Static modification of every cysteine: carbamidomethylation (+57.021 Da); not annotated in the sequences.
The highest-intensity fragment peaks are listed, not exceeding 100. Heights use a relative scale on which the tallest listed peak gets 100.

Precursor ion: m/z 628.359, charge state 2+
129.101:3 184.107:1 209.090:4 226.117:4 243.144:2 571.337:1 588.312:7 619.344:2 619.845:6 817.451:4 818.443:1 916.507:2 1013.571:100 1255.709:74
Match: NKPVTKPASGTR
Match probability: 0.90
Next best: none
Formula: C53H94N18O17 | Theoretical neutral mass: 1254.7044 Da | Intensity explained: 95% | Bond coverage: 5 of 11 | Organism: Drosophila melanogaster | Precursor neutral mass: 1254.703 Da | Residues the ladder does not order: T5-K6, P7-R12
What each peak is: 226.12 [b2-NH3] | 243.14 [b2] | 571.34 [y11^2] | 588.31 [y6] | 619.34 [prec-H2O^2] | 619.85 [prec-NH3^2] | 817.45 [y8] | 916.51 [y9] | 1013.57 [y10] | 1255.71 [prec]

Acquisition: Species sampled: Drosophila melanogaster. Affinity purification coupled to mass spectrometry was used to identify proteins associated with four Polycomb Response Element DNA-binding factors (Combgap, Psq, Zeste and Adf1) in Drosophila. Nuclear extracts from S2 cells were immunoprecipitated with polyclonal antibodies against each factor or with non-immune rabbit IgG as a control, each in triplicate. Conditions of this sample: strain: S2 cells; material: nuclear extract; extract: immunoprecipitation eluate. Proteins were proteolysed with trypsin. These spectra were measured on Orbitrap Fusion Lumos.